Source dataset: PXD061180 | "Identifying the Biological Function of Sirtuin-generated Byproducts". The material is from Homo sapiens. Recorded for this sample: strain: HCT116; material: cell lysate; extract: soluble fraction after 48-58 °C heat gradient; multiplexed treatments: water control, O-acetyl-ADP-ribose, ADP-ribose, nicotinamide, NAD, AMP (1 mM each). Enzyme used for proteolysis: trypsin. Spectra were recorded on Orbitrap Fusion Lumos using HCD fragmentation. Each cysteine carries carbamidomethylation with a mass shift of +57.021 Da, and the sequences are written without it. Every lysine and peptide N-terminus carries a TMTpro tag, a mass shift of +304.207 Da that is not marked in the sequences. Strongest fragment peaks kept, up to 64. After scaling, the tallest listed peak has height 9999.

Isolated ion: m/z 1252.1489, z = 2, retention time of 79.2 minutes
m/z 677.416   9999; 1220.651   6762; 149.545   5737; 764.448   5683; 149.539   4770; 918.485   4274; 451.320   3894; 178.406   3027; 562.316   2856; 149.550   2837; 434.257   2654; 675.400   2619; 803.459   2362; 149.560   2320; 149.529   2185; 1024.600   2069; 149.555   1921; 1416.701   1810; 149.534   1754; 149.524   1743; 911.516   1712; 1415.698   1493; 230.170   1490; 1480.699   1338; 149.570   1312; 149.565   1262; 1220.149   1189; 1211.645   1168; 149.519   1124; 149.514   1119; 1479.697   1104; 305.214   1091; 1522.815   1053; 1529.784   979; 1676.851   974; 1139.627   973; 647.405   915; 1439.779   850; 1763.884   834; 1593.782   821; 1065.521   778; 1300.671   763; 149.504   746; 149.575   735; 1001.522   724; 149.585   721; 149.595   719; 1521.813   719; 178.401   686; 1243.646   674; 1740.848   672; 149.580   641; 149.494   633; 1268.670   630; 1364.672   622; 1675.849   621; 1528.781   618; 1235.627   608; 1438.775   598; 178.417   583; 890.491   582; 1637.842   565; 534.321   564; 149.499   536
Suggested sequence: EQLQDM(+15.99)GLEDLFSPEK (0.99)
Molecular formula: C97[13C]14H177N21[15N]4O37S
Calculated mass: 2502.2809 Da
Intensity explained: 55%
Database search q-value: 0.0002
Taxon: Bos taurus
Residues the ladder does not order: G7-L8, P14-E15
Assignments: 451.320 = y1, 677.416 = y3, 764.448 = y4, 911.516 = y5, 1024.600 = y6, 1139.627 = y7, 1268.670 = y8, 1438.775 = y10, 434.257 = b1, 562.316 = b2, 675.400 = b3, 803.459 = b4, 918.485 = b5, 1065.521 = b6, 1235.627 = b8, 1364.672 = b9, 1479.697 = b10, 1521.813 = y11-CH4SO, 1001.522 = b6-CH4SO, 1300.671 = b9-CH4SO, 1415.698 = b10-CH4SO, 1528.781 = b11-CH4SO, 1675.849 = b12-CH4SO, 534.321 = a2, 647.405 = a3, 890.491 = a5, 1220.149 = prec-CH4SO++, 1243.646 = prec-NH3++, 305.214 = cleaved tag, 1416.701 = b10-CH4SO 13C, 1439.779 = y10 13C, 1480.699 = b10 13C, 1522.815 = y11-CH4SO 13C, 1529.784 = b11-CH4SO 13C, 1676.851 = b12-CH4SO 13C